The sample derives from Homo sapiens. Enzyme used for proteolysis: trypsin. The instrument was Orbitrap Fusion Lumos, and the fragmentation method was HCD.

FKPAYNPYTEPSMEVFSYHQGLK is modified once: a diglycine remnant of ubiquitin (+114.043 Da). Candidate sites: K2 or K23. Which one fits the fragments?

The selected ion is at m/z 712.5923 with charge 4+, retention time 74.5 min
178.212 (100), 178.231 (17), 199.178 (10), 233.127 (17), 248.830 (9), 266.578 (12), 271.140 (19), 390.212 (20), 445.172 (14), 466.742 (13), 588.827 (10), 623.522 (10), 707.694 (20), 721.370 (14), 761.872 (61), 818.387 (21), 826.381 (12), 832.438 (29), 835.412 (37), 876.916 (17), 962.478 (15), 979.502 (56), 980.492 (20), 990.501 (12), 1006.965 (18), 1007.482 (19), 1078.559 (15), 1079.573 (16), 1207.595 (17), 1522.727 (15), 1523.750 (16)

Looking at y13++ at 761.872, b6+ at 835.412 and y8+ at 979.502, the match is with K2, not with K23. K2 is the site: FK[+114.0429]PAYNPYTEPSMEVFSYHQGLK.

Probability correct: 0.99
Annotation:
832.438  y7+
979.502  y8+
1078.559  y9+
1207.595  y10+
1522.727  y13+
761.872  y13++
826.381  y14++
876.916  y15++
1006.965  y17++
390.212  b2+
721.370  b5+
835.412  b6+
466.742  b7++
962.478  y8-NH3+
271.140  b4-NH3++
818.387  b6-NH3+
445.172  int EPSM